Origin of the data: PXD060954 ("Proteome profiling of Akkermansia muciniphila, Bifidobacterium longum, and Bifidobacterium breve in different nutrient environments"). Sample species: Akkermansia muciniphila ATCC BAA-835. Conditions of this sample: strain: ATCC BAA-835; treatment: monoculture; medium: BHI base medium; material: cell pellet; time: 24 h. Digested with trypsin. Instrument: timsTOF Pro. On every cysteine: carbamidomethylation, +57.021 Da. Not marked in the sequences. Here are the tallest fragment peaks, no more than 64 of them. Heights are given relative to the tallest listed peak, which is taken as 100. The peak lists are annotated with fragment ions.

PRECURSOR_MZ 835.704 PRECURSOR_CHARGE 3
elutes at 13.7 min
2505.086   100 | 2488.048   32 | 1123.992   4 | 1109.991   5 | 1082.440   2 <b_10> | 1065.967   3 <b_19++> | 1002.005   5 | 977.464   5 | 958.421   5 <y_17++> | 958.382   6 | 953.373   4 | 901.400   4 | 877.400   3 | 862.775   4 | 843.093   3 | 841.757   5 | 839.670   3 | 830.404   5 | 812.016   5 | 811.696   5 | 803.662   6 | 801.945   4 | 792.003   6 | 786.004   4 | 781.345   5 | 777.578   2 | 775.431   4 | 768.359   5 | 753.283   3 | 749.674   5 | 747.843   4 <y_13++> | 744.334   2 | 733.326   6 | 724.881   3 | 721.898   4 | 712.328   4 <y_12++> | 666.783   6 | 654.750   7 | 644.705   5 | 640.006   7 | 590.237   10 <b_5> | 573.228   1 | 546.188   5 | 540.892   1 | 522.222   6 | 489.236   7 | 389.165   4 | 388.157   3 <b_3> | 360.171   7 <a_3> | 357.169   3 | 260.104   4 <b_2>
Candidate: MQQAMYSGNAPADM[+15.9949]DKFVEEAR
Confidence: 90%
Modifications: oxidation on M14
Formula: C104H161N29O37S3
Intensity explained: 11%
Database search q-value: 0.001
Protein match: Trigger factor (tig, B2UQZ3)
Location: 327-348
Neutral mass: 2504.090 Da